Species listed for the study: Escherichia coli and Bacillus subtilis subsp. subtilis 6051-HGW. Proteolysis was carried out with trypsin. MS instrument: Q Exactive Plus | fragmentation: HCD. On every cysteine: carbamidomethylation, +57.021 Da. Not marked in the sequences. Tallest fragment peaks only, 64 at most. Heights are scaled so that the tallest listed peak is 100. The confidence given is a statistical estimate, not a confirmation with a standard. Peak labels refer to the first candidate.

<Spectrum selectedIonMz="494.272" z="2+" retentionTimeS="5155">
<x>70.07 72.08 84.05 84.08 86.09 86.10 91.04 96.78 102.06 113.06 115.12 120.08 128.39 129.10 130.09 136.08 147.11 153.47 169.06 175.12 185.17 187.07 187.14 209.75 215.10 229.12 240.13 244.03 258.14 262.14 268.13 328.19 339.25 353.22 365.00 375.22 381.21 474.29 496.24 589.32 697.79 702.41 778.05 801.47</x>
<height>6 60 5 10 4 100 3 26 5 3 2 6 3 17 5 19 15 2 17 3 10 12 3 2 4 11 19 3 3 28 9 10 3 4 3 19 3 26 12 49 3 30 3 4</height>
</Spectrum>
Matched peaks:
86.10	L/I immonium
72.08	V immonium
589.32	y5
702.41	y6
262.14	y2
474.29	y4
375.22	y3
129.10	y1-H2O
169.06	b2-H2O
147.11	y1
496.24	b5-H2O
187.07	b2
229.12	internal LD
84.08	K-NH3 immonium
328.19	internal VLD
268.13	b3-H2O
130.09	y1-NH3
102.06	a1
84.05	E-H2O immonium
215.10	internal DV
801.47	y7
381.21	b4-H2O
258.14	a3
Matches:
1. EGVLDVIDK	firm, 99%
Formula: C43H74N10O16
Bonds covered: 7 of 8
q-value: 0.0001
Protein match: 5-amino-6-(5-phospho-D-ribitylamino)uracil phosphatase YbjI (ybjI, P75809)